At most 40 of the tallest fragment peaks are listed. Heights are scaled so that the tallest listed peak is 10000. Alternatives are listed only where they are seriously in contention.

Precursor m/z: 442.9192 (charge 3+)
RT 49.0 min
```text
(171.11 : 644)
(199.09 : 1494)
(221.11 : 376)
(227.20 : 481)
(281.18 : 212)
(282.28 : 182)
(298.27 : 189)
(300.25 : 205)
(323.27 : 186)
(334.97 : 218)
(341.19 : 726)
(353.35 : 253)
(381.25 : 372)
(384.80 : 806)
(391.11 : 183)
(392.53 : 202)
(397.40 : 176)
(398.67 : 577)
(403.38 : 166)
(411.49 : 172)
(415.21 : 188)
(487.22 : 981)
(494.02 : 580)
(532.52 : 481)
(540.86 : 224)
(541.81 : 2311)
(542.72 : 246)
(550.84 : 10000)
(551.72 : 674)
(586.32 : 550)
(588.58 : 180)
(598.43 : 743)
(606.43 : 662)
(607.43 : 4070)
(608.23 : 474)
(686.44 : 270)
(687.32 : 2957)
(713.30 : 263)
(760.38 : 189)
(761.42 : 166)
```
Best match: ILLDHEK[+8.0142]EWK[+8.0142]
Match confidence: very high
Chemical formula: C49[13C]12H95N11[15N]4O17
Monoisotopic mass: 1325.7314 Da
Mass error: +3.3 ppm
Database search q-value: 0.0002
Stretches of unproven order: L3-E6, K7-E8, W9-K10
Fragment annotation:
a2	199.09
b2	227.20
y2	341.19
y8-H2O++	541.81
y8++	550.84
y4	606.43
y9++	607.43

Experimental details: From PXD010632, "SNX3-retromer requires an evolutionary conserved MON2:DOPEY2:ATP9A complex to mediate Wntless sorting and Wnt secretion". The specimen is from Homo sapiens. The sample: strain: RPE-1; material: cell lysate; extract: GFP nanotrap immunoprecipitation; silac channels: GFP (light), GFP-SNX3 (medium), GFP-SNX12 (heavy). The digest was prepared with trypsin. Spectra from LTQ Orbitrap Velos, fragmentation method CID. Fragment masses are of low resolution, good to about 0.5 m/z.